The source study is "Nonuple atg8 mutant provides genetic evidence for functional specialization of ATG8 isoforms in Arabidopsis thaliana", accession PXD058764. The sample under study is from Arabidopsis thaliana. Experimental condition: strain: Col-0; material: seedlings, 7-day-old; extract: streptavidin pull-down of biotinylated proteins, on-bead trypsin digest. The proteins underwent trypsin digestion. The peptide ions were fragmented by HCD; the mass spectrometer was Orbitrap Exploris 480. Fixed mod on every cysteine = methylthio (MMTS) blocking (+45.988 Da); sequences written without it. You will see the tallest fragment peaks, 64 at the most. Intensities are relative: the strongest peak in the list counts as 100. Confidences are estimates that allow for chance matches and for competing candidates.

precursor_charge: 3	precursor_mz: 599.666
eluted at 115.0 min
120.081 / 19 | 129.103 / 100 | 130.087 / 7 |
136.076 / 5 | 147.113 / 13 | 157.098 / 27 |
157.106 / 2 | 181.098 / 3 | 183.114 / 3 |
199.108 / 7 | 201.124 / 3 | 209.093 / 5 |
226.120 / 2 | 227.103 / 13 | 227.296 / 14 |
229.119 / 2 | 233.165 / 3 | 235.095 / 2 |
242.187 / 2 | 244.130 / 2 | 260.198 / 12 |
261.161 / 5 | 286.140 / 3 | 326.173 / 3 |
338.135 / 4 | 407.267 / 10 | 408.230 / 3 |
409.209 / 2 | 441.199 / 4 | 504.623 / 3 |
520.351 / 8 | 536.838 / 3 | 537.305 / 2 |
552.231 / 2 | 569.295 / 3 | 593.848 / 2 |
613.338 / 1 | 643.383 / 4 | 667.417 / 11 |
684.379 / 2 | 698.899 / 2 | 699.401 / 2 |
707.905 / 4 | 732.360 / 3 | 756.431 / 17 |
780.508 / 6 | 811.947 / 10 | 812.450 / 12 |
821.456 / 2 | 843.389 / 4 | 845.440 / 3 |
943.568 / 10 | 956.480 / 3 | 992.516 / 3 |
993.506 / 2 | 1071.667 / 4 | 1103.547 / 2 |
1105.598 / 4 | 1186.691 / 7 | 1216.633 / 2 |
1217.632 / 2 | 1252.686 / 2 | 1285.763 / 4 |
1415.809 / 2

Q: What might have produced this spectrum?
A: GVEPEVDKYLFLFLK [high]

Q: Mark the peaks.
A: 120.081 [imm F], 129.103 [a2], 130.087 [y1-NH3], 136.076 [imm Y], 147.113 [y1], 157.098 [b2], 199.108 [internal EP-CO], 201.124 [internal VE-CO], 209.093 [internal EP-H2O], 227.103 [internal EP], 229.119 [internal VE], 233.165 [internal LF-CO], 242.187 [y2-H2O], 244.130 [internal DK], 260.198 [y2], 261.161 [internal LF], 286.140 [b3], 326.173 [internal VEP], 407.267 [y3], 408.230 [internal FLF], 441.199 [internal PEVD], 504.623 [y12 3+], 520.351 [y4], 537.305 [internal YLFL], 569.295 [internal PEVDK], 593.848 [y9 2+], 643.383 [y10 2+], 667.417 [y5], 698.899 [y11-H2O 2+], 699.401 [y11-H2O 2+ 13C], 707.905 [y11 2+], 732.360 [internal PEVDKY], 756.431 [y12 2+], 780.508 [y6], 811.947 [y13-H2O 2+], 812.450 [y13-H2O 2+ 13C], 943.568 [y7], 1071.667 [y8], 1186.691 [y9], 1285.763 [y10]